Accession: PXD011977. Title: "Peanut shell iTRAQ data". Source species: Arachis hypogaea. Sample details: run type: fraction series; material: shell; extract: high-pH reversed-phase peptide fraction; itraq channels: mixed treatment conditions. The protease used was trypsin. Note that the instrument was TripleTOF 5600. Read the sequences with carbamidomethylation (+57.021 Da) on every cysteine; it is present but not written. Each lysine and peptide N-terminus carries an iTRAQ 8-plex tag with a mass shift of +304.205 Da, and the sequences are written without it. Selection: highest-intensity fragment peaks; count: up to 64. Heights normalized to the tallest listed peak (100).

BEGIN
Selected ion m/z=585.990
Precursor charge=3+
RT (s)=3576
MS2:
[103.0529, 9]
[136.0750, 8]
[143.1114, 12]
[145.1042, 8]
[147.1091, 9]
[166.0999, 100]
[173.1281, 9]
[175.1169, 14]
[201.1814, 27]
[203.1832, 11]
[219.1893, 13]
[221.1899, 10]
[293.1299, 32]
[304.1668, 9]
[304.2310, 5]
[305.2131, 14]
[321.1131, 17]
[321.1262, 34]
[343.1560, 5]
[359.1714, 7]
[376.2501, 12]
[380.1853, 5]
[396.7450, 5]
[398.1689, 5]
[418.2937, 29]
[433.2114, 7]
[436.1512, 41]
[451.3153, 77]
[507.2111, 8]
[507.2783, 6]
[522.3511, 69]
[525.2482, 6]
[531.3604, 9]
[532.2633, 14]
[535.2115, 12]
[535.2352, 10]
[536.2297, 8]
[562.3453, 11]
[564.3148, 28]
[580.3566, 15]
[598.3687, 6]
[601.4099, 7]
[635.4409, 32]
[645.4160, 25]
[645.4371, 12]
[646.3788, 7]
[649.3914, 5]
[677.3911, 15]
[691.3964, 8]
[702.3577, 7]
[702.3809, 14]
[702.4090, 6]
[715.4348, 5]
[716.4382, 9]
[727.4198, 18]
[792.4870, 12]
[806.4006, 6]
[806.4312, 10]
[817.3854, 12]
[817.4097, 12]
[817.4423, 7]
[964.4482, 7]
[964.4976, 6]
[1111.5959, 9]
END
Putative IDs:
1) LLNFFDGLVEER (prob. 0.45)
2) LINFFDGLVEER (prob. 0.45)
Leucine and isoleucine cannot be told apart here.
Neutral mass: 1754.948 Da
Peak annotations (top candidate):
y1	175.1169
y2	304.1668
intact tag	305.2131
b1	418.2937
y3	433.2114
y4	532.2633
b3	645.4160
y6	702.3809
b4	792.4870
y7	817.4097
y8	964.4482
b7	1111.5959